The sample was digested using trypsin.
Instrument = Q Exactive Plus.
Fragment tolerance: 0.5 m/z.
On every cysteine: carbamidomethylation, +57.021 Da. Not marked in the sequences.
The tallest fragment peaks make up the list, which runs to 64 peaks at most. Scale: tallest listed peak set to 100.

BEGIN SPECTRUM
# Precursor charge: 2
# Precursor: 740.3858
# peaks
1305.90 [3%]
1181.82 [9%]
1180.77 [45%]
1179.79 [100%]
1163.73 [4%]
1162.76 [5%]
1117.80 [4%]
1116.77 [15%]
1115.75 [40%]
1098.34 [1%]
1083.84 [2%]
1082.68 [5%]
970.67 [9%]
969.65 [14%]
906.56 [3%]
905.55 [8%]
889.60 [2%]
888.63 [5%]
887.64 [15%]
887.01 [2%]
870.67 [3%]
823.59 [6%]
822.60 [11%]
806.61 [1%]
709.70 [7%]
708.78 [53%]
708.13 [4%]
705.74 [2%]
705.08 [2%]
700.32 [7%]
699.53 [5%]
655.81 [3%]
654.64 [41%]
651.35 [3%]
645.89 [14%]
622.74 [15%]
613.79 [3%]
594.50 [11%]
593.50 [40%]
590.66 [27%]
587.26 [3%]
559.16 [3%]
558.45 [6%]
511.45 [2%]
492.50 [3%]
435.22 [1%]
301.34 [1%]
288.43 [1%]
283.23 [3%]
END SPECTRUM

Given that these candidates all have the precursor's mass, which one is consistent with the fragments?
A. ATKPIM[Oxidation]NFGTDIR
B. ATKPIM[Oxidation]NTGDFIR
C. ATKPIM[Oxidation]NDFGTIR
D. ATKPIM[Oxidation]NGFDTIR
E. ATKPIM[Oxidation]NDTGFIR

E
The b and y ions that match come to 12 for A, 13 for B, 14 for C, 13 for D and 16 for E.

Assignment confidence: firm, 99%
Explained peaks:
  283.23 b3-H2O
  288.43 y2
  301.34 b3
  492.50 y4
  511.45 b5
  590.66 y10^2+
  593.50 y5
  594.50 y5 13C
  654.64 y11^2+
  705.08 y12^2+
  708.78 y6
  709.70 y6 13C
  822.60 y7
  823.59 y7 13C
  870.67 b8-NH3
  887.64 b8
  888.63 b8 13C
  969.65 y8
  1082.68 y9
  1083.84 y9 13C
  1162.76 y10-NH3
  1163.73 y10-NH3 13C
  1179.79 y10
  1180.77 y10 13C
  1305.90 b12